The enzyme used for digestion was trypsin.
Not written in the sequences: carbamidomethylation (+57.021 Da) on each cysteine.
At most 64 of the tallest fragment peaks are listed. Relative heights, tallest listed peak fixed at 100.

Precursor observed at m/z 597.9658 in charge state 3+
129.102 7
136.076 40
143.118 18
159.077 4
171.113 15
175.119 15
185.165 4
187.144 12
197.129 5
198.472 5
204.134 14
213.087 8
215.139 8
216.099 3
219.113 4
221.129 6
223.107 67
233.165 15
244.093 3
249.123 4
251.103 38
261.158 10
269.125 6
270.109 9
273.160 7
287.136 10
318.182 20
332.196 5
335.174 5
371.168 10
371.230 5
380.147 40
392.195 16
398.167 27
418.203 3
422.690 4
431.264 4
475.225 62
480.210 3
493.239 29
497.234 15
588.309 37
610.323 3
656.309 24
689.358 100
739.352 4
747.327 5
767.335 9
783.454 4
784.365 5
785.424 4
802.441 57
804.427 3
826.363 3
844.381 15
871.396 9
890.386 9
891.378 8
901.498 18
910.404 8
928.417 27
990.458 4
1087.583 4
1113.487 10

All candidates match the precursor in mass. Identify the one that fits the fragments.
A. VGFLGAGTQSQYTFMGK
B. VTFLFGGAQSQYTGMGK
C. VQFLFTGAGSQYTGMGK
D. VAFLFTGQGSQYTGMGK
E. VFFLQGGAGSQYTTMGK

Pick D, VAFLFTGQGSQYTGMGK.

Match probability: 0.99
Marked peaks: y2 at 204.134; y3 at 335.174; y4 at 392.195; y5 at 493.239; y6 at 656.309; y7 at 784.365; y8 at 871.396; y9 at 928.417; y11 at 1113.487; b2 at 171.113; b3 at 318.182; b4 at 431.264; y1-H2O at 129.102; y7-NH3 at 767.335; y9-H2O at 910.404; a2 at 143.118; internal TGQ-H2O at 269.125; internal TGQ at 287.136; internal AFL at 332.196; internal SQYT at 480.210; Y immonium at 136.076